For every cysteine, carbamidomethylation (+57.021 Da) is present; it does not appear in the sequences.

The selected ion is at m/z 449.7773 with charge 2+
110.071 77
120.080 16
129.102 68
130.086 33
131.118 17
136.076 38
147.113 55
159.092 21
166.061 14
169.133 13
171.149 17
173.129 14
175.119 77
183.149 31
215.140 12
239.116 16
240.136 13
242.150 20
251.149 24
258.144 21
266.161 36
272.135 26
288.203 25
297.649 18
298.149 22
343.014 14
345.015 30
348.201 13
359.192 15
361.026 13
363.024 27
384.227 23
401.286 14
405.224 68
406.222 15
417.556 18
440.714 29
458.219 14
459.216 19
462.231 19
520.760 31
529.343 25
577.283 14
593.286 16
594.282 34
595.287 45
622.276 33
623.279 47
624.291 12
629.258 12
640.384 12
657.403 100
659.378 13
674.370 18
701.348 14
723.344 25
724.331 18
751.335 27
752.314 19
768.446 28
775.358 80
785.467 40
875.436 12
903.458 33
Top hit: IQQQIIR [almost certain]
Modified residues: none
Precursor neutral mass: 897.540 Da
Residues the ladder does not order: none
Assigned peaks: 175.12 = y1; 242.15 = b2; 288.20 = y2; 401.29 = y3; 529.34 = y4; 640.38 = y5-NH3; 657.40 = y5; 768.45 = y6-NH3; 785.47 = y6

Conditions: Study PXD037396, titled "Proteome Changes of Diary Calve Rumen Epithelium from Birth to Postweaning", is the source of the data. Sample from Bos taurus. Experimental condition: strain: Holstein; material: rumen epithelium. Enzymatic digestion was performed using trypsin. The mass spectrometer used was Q Exactive HF, with HCD as the fragmentation method.